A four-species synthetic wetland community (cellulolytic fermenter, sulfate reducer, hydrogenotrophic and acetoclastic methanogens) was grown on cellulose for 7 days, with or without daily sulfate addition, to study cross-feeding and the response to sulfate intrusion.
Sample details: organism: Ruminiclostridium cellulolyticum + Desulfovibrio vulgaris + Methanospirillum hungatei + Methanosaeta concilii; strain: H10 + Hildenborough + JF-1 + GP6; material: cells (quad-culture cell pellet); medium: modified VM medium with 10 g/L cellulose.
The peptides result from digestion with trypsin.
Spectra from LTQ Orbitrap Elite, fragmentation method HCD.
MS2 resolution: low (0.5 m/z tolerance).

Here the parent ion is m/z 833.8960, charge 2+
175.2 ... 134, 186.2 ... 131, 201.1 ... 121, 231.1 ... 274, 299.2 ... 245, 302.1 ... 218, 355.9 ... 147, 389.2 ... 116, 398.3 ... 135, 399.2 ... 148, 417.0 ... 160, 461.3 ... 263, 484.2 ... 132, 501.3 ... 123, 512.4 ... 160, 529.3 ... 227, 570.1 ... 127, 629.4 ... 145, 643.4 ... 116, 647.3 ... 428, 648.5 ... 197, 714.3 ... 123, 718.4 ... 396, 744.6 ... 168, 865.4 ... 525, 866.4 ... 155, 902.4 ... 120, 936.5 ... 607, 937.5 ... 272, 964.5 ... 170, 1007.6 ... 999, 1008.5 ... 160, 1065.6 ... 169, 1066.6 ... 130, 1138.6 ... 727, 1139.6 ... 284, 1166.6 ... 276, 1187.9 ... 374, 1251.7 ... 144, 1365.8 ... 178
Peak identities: 175.2 y1 | 231.1 b2 | 302.1 b3 | 398.3 b4-H2O | 399.2 b4-NH3 | 461.3 y4 | 501.3 a5 | 529.3 b5 | 570.1 y11 2+ | 629.4 y6-H2O | 643.4 b6-NH3 | 647.3 y6 | 648.5 y6 13C | 714.3 b7-NH3 | 718.4 y7 | 865.4 y8 | 866.4 y8 13C | 936.5 y9 | 937.5 y9 13C | 1007.6 y10 | 1008.5 y10 13C | 1138.6 y11 | 1139.6 y11 13C | 1251.7 y12 | 1365.8 y13
Best candidate: TEANLMAAFAGESQAR (prob. 0.99)
Molecular formula: C69H111N21O25S
Calculated monoisotopic mass: 1665.7781 Da
Precursor mass error: -0.4 ppm
Bond coverage: 11 of 15
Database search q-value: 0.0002
Organism: Ruminiclostridium cellulolyticum
Neutral mass: 1665.777 Da